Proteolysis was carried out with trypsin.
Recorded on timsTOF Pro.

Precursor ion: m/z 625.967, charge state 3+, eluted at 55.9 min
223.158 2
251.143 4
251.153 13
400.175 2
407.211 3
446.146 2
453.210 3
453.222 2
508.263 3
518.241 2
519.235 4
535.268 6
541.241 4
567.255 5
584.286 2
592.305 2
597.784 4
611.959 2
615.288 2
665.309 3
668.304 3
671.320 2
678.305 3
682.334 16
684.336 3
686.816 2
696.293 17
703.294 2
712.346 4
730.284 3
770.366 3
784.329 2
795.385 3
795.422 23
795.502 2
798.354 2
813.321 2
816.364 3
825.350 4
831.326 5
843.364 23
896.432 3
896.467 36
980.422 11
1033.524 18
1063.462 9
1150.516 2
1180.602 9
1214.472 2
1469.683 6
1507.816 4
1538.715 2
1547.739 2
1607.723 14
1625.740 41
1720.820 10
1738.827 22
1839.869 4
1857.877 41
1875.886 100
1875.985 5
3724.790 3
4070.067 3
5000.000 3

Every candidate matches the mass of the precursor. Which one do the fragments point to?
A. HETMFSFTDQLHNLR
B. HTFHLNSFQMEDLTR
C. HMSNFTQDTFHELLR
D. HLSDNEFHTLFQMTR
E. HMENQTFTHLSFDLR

D = HLSDNEFHTLFQMTR. b and y ions matched in the spectrum: 1 for A, 2 for B, 1 for C, 21 for D and 1 for E.

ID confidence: 99%
Explained peaks: 407.211 (y3), 535.268 (y4), 682.334 (y5), 795.422 (y6), 896.467 (y7), 1033.524 (y8), 1180.602 (y9), 712.346 (y11++), 1538.715 (y12), 1625.740 (y13), 1738.827 (y14), 251.153 (b2), 453.210 (b4), 567.255 (b5), 696.293 (b6), 843.364 (b7), 980.422 (b8), 541.241 (b9++), 597.784 (b10++), 671.320 (b11++), 1469.683 (b12), 518.241 (y4-NH3), 665.309 (y5-NH3), 508.263 (y8-H2O++), 1607.723 (y13-H2O), 1720.820 (y14-H2O), 825.350 (b7-H2O), 1063.462 (b9-H2O), 223.158 (a2), 668.304 (a6), 1875.886 (precursor)